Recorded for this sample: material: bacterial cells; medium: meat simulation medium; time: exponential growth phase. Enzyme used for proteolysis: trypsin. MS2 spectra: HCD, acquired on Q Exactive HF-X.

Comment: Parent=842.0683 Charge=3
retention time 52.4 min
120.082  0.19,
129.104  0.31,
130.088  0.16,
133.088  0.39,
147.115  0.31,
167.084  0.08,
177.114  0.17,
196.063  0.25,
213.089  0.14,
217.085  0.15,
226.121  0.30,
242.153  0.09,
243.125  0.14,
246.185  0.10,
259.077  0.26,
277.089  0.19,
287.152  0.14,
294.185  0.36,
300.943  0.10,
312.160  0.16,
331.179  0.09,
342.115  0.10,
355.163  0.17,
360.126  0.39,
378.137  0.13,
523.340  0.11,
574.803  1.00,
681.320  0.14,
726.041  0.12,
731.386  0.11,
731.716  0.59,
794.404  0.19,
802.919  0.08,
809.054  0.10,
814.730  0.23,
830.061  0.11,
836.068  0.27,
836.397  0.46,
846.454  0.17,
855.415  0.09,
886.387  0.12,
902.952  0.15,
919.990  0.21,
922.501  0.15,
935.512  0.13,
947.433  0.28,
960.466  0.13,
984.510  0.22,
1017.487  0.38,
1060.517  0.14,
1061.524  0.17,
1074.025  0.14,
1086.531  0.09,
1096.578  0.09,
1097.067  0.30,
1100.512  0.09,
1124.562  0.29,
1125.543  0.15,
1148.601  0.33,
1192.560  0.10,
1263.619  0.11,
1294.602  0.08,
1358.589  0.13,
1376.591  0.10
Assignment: EM[Oxidation]TLNDGHTFVDPEKIEEEFK
Conf.: very high
Elemental formula: C110H166N26O40S
Calculated monoisotopic mass: 2523.1475 Da
Explained intensity: 52%
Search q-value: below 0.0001
From protein: Threonine--tRNA ligase (thrS, A0AB35FYD6)
Protein positions: 384-404
Protein's organism: Leuconostoc gelidum
Precursor neutral mass: 2523.183 Da
Order not shown by the fragments: E1-M2, G7-V11, P13-E14
Fragment annotation: {"120.082": "imm F", "129.104": "y1-18", "130.088": "y1-17", "147.115": "y1", "213.089": "b2-64", "259.077": "b2-18", "277.089": "b2", "294.185": "y2", "312.160": "int(VDP)", "360.126": "b3-18", "378.137": "b3", "574.803": "y9^2+", "681.320": "y5", "794.404": "y6", "836.068": "precursor-18^3+", "836.397": "precursor-17^3+", "902.952": "y15^2+", "922.501": "y7", "960.466": "y16^2+", "1017.487": "y17^2+", "1074.025": "y18^2+", "1124.562": "y19^2+", "1148.601": "y9", "1263.619": "y10", "1358.589": "b12-18", "1376.591": "b12"}